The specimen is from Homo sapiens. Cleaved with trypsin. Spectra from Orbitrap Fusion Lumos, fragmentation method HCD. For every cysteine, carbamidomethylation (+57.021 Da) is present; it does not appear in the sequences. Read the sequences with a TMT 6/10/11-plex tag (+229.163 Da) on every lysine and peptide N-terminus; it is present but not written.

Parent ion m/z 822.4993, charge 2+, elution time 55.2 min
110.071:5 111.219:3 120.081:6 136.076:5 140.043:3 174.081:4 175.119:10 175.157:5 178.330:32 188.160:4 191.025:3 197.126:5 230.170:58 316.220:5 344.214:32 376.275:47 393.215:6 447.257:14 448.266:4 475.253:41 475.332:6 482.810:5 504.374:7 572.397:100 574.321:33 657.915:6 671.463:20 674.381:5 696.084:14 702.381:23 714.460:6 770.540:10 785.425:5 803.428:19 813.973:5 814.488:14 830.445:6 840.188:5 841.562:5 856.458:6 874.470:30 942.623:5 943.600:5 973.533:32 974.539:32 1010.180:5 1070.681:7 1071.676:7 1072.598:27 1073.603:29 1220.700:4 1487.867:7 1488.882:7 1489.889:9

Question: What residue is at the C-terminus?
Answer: Lysine, i.e. K.

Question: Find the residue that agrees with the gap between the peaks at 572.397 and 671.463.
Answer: A gap of 99.066 fits valine (V), residue mass 99.068.

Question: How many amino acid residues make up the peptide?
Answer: 11 residues in total.

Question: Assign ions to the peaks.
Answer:
376.275: y(1)
572.397: y(3)
671.463: y(4)
770.540: y(5)
841.562: y(6)
942.623: y(7)
1070.681: y(8)
344.214: b(1)
475.253: b(2)
574.321: b(3)
702.381: b(4)
803.428: b(5)
874.470: b(6)
973.533: b(7)
1072.598: b(8)
785.425: b(5)-18
856.458: b(6)-18
316.220: a(1)
447.257: a(2)
674.381: a(4)
197.126: int(VP)
230.170: cleaved tag
974.539: b(7) 13C
1071.676: y(8) 13C
1073.603: b(8) 13C

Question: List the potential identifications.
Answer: NMVQTAVVPVK - 99%

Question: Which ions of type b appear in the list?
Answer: b1, b2, b3, b4, b5, b6, b7 and b8.

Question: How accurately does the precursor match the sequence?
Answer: A theoretical m/z of 822.4996 puts the error at -0.3 ppm.